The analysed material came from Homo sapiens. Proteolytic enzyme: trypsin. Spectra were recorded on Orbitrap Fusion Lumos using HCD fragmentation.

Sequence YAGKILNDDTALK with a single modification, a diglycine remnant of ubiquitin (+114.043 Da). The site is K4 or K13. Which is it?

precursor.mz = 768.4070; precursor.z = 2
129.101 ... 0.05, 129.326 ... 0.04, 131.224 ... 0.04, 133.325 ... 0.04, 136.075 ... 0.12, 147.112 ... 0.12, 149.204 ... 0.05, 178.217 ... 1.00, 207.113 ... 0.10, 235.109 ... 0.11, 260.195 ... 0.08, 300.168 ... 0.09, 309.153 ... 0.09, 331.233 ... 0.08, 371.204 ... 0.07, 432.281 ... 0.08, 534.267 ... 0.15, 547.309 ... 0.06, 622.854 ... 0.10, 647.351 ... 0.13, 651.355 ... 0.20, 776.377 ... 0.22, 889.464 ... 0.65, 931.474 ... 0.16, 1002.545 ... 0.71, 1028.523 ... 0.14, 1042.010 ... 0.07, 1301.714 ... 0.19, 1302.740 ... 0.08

Evidence: b4 at 534.267, y8 at 889.464 and y9 at 1002.545. Fits K4. Does not fit K13. The location is K4: YAGK(gg)ILNDDTALK.

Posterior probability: 0.99
Fragment matches: y1 at 147.112, y2 at 260.195, y3 at 331.233, y4 at 432.281, y5 at 547.309, y7 at 776.377, y8 at 889.464, y9 at 1002.545, y11 at 1301.714, y11^2+ at 651.355, b2 at 235.109, b4 at 534.267, b5 at 647.351, y1-H2O at 129.101, a2 at 207.113, internal GK(gg) at 300.168, internal AGK(gg) at 371.204, imm(Y) at 136.075